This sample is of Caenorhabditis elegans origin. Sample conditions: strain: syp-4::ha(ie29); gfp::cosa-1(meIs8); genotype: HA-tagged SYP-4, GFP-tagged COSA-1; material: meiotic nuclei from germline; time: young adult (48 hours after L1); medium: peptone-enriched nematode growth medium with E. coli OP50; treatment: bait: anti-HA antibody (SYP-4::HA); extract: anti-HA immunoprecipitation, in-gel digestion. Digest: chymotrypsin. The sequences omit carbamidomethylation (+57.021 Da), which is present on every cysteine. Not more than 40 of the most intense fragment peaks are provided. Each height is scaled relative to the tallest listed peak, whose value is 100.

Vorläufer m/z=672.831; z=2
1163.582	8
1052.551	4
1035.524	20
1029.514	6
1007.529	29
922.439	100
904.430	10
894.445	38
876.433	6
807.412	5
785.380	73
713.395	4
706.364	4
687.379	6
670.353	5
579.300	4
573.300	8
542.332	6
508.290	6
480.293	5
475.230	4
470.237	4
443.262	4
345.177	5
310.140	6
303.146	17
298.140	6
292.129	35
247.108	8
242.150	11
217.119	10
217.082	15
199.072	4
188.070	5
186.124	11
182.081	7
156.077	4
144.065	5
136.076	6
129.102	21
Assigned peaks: 182.081 y1 | 310.140 y2 | 1029.514 y8 | 217.082 b2 | 573.300 b5 | 670.353 b6 | 785.380 b7 | 922.439 b8 | 1035.524 b9 | 1163.582 b10 | 292.129 y2-H2O | 199.072 b2-H2O | 298.140 b3-H2O | 904.430 b8-H2O | 894.445 a8 | 1007.529 a9 | 242.150 int LQ | 470.237 int TRPD | 136.076 immonium Y
Candidates:
1. DTVTRPDHLQY | almost certain
Mods: none; Formula: C58H89N17O20; Bonds covered: 8 of 10; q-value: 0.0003; From protein: Eukaryotic translation initiation factor 3 subunit A (egl-45, P34339); Order taken from the database: D1-T2, T4-R5